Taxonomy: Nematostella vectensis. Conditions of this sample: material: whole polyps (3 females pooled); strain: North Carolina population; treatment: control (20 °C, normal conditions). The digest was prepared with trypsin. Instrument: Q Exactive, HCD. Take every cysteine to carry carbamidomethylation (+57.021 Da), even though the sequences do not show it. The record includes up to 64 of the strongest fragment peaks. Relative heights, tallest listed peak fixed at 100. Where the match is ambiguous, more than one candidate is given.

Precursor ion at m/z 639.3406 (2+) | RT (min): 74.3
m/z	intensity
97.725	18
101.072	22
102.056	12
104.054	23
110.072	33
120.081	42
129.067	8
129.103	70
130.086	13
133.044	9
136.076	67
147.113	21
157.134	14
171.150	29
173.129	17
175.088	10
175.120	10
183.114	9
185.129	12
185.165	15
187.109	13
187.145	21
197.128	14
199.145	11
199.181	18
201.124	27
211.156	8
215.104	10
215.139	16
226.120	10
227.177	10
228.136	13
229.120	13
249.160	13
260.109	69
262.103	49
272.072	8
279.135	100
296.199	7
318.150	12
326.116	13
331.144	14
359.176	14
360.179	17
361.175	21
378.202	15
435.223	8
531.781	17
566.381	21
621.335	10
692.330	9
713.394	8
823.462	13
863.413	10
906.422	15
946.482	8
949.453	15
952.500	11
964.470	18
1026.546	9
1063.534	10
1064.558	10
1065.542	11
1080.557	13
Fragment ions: y(1) +K at 147.113, y(4) +SSN at 435.223, y(6)++ +AE at 318.150, y(8) +DL at 863.413, y(9) +T at 964.470, b(2) +VT at 201.124, y(1)-H2O at 129.103, y(1)-NH3 at 130.086, b(2)-H2O at 183.114, b(3)-H2O at 296.199, a(2) at 173.129, imm. E at 102.056
Best hit: VTITDLAESSNK
Assignment confidence: 0.90
Lower-ranked matches: none
Modified residues: none; Molecular formula: C53H92N14O22; Error: +12.2 ppm; Intensity explained: 19%; Backbone bonds with an ion: 6 of 11; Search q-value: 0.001; Neutral mass: 1276.667 Da